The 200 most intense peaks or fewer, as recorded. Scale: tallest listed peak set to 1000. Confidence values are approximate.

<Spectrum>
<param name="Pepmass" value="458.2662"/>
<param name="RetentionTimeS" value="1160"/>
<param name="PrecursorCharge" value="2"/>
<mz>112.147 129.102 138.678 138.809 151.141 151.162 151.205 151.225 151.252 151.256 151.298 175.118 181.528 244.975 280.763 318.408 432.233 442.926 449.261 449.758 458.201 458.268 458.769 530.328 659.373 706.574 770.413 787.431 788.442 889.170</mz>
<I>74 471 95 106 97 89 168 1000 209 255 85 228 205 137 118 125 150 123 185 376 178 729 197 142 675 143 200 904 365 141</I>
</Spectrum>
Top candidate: KQEELLR
Certainty: very strong, 98%
Lower-ranked matches: none found
Modified residues: none | Formula: C39H70N12O13 | Explained intensity: 50% | Backbone bonds with an ion: 4 of 6 | From protein: GRB10-interacting GYF protein 2 (GIGYF2, Q6Y7W6) | Observed mass: 914.518 Da | Stretches of unproven order: E4-L6
Fragment assignments:
175.118,y(1)
449.261,precursor-H2O^2+
449.758,precursor-NH3^2+
458.268,precursor^2+
458.769,precursor^2+ iso1
530.328,y(4)
659.373,y(5)
770.413,y(6)-NH3
787.431,y(6)
788.442,y(6) iso1

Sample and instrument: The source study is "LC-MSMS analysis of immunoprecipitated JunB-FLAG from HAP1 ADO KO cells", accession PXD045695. Material from Homo sapiens was analysed. Flag-Trap immunoprecipitation of JUNB-FLAG, on-bead reduction (DTT), alkylation (chloroacetamide), overnight Arg-C digestion, C18 desalting; nanoLC (Ultimate 3000, EASY-spray) coupled to Orbitrap Eclipse, label-free DDA. Recorded for this sample: strain: HAP1; material: cells; genotype: ADO knockout, transfected with JUNB-FLAG plasmid; health: chronic myelogenous leukemia derived cell line; treatment: non-targeting control siRNA; dose: 25 nM siRNA; medium: IMDM; extract: JUNB-FLAG immunoprecipitation (Flag-Trap), Arg-C digest. Instrument used: Orbitrap Eclipse. Fragmentation used: HCD.